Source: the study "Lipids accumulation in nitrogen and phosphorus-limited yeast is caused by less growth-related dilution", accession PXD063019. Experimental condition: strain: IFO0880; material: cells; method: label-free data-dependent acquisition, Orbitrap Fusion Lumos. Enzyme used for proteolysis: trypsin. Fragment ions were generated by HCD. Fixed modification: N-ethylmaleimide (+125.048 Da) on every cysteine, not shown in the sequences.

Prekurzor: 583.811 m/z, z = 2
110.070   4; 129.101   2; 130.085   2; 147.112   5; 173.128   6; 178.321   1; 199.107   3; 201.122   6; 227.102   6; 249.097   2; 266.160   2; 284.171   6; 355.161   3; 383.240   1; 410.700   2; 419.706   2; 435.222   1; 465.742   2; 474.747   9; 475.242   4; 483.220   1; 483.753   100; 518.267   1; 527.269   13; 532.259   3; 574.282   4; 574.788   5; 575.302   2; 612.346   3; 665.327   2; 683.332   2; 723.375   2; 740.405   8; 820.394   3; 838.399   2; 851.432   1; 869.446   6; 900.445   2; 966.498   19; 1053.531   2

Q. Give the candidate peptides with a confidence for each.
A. {"LSPEQQTVHK": 0.99}

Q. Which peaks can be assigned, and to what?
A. 147.112 -> y1 | 284.171 -> y2 | 383.240 -> y3 | 612.346 -> y5 | 740.405 -> y6 | 869.446 -> y7 | 435.222 -> y7^2 | 966.498 -> y8 | 483.753 -> y8^2 | 1053.531 -> y9 | 527.269 -> y9^2 | 201.122 -> b2 | 683.332 -> b6 | 129.101 -> y1-18 | 130.085 -> y1-17 | 266.160 -> y2-18 | 723.375 -> y6-17 | 851.432 -> y7-18 | 474.747 -> y8-18^2 | 475.242 -> y8-17^2 | 518.267 -> y9-18^2 | 665.327 -> b6-18 | 173.128 -> a2 | 575.302 -> precursor-17^2 | 199.107 -> int(PE-28) | 227.102 -> int(PE) | 355.161 -> int(PEQ) | 483.220 -> int(PEQQ) | 110.070 -> immonium H

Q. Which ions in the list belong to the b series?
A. b2 and b6.

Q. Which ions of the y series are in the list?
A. y1, y2, y3, y5, y6, y7, y8 and y9.